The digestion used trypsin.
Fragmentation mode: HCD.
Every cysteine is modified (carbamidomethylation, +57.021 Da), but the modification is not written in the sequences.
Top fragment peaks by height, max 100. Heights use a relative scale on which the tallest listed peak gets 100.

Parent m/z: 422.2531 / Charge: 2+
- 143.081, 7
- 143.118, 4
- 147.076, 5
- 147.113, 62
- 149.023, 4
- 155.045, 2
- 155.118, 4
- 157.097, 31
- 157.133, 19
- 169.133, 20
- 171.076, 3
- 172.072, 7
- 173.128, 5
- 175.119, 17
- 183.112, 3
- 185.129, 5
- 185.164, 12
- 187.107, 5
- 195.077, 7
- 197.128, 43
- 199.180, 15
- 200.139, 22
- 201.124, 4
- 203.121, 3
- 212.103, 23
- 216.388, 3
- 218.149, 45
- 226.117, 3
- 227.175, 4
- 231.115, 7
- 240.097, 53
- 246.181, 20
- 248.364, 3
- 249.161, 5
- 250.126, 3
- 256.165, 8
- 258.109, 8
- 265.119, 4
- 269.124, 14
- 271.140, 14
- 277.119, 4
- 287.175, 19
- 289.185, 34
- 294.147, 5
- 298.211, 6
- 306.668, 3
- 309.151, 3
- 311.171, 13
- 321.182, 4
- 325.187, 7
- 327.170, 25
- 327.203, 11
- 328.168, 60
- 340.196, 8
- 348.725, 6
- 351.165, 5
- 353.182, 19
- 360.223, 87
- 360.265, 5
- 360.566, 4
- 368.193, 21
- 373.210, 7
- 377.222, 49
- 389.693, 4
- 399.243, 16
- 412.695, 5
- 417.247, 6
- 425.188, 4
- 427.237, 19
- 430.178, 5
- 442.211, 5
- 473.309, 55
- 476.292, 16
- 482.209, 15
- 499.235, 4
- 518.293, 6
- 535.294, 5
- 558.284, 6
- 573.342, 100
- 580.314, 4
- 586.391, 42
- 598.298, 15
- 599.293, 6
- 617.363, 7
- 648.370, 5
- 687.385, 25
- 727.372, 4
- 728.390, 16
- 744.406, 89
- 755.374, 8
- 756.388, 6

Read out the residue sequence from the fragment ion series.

The neutral mass calculated from the precursor m/z 422.2531 and charge 2+ is 842.492 Da.

Take water plus a proton (19.018) as the start and read the y series from the C-terminus:
y1 147.113: +128.095 = K
y2 218.149: +71.036 = A
y3 289.185: +71.036 = A
y4 360.223: +71.038 = A
y5 473.309: +113.086 = L/I
y6 586.391: +113.082 = L/I
Going from the last y ion to the whole peptide (MH+): 257.11 = perhaps A + W, or E + Q (order unknown)

That gives <257.11>LLAAAK; these steps do not settle the rest. Leu and Ile weigh the same, so both are written L.

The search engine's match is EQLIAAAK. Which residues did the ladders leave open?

257.11 = EQ (calculated 257.101)
Total: 842.486 Da calculated, 842.492 Da from the precursor.

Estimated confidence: fairly confident
Explained peaks:
| m/z | ion |
|---|---|
| 147.113 | y1+ |
| 200.139 | y2-H2O+ |
| 201.124 | y2-NH3+ |
| 218.149 | y2+ |
| 240.097 | b2-H2O+ |
| 256.165 | internal IAA |
| 258.109 | b2+ |
| 289.185 | y3+ |
| 298.211 | internal LIA |
| 327.203 | internal IAAA |
| 353.182 | b3-H2O+ |
| 360.223 | y4+ |
| 473.309 | y5+ |
| 586.391 | y6+ |